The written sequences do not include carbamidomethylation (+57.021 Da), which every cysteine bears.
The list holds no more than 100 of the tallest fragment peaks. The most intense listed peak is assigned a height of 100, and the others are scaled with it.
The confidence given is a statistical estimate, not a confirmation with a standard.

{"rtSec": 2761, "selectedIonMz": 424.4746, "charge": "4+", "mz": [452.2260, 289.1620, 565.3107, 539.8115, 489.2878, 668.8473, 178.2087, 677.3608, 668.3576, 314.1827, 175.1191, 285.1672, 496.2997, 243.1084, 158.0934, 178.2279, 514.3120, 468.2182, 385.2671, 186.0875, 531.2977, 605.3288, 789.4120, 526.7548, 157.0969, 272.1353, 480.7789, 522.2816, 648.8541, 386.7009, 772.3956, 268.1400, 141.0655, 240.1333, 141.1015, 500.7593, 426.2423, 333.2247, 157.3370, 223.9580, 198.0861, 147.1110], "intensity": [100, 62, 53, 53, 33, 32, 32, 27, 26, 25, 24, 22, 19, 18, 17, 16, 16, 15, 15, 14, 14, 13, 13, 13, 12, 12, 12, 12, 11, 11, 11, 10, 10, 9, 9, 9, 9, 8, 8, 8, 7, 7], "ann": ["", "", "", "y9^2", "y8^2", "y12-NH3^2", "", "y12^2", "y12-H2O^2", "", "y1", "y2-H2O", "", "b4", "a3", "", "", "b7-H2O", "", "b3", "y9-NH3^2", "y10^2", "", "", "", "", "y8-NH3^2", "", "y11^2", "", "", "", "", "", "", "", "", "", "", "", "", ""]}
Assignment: GGAGVGSMTKIYGGRQR (high)
Mods: none
Elemental formula: C70H119N25O22S
Calculated monoisotopic mass: 1693.8682 Da
Mass error: +0.6 ppm
Share of listed intensity explained: 39%
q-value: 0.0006
Protein match: Small ribosomal subunit protein eS19 (RPS19, P39019)
Residues: 68-84
Protein's organism: Homo sapiens
Neutral mass: 1693.869 Da

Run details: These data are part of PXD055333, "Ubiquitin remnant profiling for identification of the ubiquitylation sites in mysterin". organism=Homo sapiens. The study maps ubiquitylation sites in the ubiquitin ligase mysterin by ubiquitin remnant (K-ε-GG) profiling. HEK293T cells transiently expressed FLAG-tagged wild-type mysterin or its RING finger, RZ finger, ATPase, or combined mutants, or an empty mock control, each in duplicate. HEK293T lysates trypsin-digested; K-ε-GG ubiquitin remnant peptides enriched (PTMScan kit); EASY-nLC 1200 C18 120-min gradient; Orbitrap Fusion Lumos DDA, HCD 30%. Sample conditions: strain: HEK293T; material: cells; genotype: mysterin RING finger and ATPase mutant (H4014N/K2426A/K2775A) overexpression; extract: K-ε-GG ubiquitin remnant peptide enrichment. The proteins had been digested by trypsin. Peptides were fragmented with HCD and the spectra were recorded on Orbitrap Fusion Lumos.